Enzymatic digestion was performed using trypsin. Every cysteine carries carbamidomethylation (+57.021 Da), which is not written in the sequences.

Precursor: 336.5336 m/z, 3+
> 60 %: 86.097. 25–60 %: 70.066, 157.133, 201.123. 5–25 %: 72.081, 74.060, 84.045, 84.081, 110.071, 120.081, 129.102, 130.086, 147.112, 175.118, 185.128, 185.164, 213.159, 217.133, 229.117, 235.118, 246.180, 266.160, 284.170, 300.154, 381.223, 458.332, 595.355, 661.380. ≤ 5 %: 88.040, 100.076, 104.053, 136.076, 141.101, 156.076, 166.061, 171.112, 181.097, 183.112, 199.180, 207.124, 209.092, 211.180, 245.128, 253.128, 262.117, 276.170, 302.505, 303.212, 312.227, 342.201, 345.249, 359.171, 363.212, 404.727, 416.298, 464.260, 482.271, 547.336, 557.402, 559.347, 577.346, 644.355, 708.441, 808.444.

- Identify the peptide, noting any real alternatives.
  ALDLLTPHK [high, 99%]

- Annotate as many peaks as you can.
  70.066 is immonium P | 74.060 is y1++ | 84.081 is immonium K-NH3 | 86.097 is immonium L/I | 88.040 is immonium D | 110.071 is immonium H | 129.102 is y1-H2O+ | 130.086 is y1-NH3+ | 147.112 is y1+ | 157.133 is a2+ | 185.128 is b2+ | 201.123 is internal LD-CO | 207.124 is internal PH-CO | 229.117 is internal LD | 235.118 is internal PH | 266.160 is y2-H2O+ | 284.170 is y2+ | 300.154 is b3+ | 342.201 is internal LDL | 363.212 is y3-H2O+ | 381.223 is y3+ | 464.260 is y4-H2O+ | 482.271 is y4+ | 577.346 is y5-H2O+ | 595.355 is y5+ | 708.441 is y6+

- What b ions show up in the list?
  b2 and b3.

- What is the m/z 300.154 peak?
  That peak, m/z 300.154, is b3+: the first 3 residues (ALD), charge 1+.

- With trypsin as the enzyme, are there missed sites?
  None.

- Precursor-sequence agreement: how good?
  The m/z calculates to 336.5343, so the error is -2.1 ppm.